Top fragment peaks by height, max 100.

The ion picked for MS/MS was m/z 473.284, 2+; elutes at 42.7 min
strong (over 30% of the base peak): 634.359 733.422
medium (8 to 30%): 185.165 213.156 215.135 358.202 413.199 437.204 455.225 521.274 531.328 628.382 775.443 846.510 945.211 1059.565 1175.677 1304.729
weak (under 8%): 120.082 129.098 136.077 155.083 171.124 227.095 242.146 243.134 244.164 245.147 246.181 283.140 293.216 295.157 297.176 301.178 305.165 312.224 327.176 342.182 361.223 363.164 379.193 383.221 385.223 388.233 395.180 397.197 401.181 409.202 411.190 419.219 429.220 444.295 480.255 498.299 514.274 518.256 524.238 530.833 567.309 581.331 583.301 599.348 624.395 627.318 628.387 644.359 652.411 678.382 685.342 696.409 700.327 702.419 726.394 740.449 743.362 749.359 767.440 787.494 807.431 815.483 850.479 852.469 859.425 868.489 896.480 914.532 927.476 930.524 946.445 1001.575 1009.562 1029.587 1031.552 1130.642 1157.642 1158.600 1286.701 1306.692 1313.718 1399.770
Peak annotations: imm Y at 136.077, a2 at 185.165, b2 at 213.156, y2 at 244.164, b3 at 312.224, y4 at 358.202, y5 at 521.274, y6 at 634.359, b7 at 702.419, y7 at 733.422, y8 at 846.510
Rank 1: VLVLYGGPK
Confidence in the match: 0.90
PTMs: none
Calculated mass: 944.5695 Da
Explained intensity: 34%
Cleavages seen: 6 of 8
Observed mass: 944.553 Da
Order not fixed by the main ion series: P8-K9

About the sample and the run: The protease used was trypsin. Run on TripleTOF 5600.